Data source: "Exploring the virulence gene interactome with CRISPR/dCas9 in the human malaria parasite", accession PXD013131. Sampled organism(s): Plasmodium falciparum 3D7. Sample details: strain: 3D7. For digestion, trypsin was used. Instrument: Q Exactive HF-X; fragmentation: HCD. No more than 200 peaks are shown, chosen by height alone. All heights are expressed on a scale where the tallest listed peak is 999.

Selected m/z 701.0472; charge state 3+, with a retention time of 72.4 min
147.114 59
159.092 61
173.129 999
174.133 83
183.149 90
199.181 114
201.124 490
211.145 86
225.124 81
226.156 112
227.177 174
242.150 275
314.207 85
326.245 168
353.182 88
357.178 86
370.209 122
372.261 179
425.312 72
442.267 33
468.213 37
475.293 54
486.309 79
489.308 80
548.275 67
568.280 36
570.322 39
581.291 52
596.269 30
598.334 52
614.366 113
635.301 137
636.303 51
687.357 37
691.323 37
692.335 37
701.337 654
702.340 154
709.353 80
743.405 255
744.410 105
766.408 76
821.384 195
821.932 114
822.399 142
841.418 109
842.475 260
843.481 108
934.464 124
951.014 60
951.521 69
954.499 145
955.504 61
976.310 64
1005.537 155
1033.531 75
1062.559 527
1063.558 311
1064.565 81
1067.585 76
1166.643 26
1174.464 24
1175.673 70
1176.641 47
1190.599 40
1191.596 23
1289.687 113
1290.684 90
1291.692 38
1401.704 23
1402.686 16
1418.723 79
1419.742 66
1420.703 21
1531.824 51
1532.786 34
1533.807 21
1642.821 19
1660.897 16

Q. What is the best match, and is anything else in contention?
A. SILQQLENLGYVEQNPKK (prob. 99%)

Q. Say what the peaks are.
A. 147.114 is y1; 173.129 is a2; 174.133 is a2 isotope; 199.181 is internal IL-CO; 201.124 is b2; 226.156 is internal PK; 227.177 is internal IL; 242.150 is internal LQ; 314.207 is b3; 357.178 is internal LEN; 370.209 is internal LQQ; 372.261 is y3; 442.267 is b4; 486.309 is y4; 570.322 is b5; 614.366 is y5; 743.405 is y6; 744.410 is y6 isotope; 766.408 is y13 2+; 821.932 is y14-NH3 2+; 842.475 is y7; 843.481 is y7 isotope; 951.014 is y16 2+; 951.521 is y16 2+ isotope; 1005.537 is y8; 1062.559 is y9; 1063.558 is y9 isotope; 1064.565 is y9 2nd isotope; 1289.687 is y11; 1290.684 is y11 isotope; 1291.692 is y11 2nd isotope; 1401.704 is y12-NH3; 1418.723 is y12; 1531.824 is y13

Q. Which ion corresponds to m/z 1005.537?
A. The identity of the m/z 1005.537 peak is y8: the last 8 residues (YVEQNPKK), charge 1+.

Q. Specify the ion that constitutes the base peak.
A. That peak, m/z 173.129, is a2: the first 2 residues (SI), charge 1+, minus CO.

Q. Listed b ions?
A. b2, b3, b4 and b5.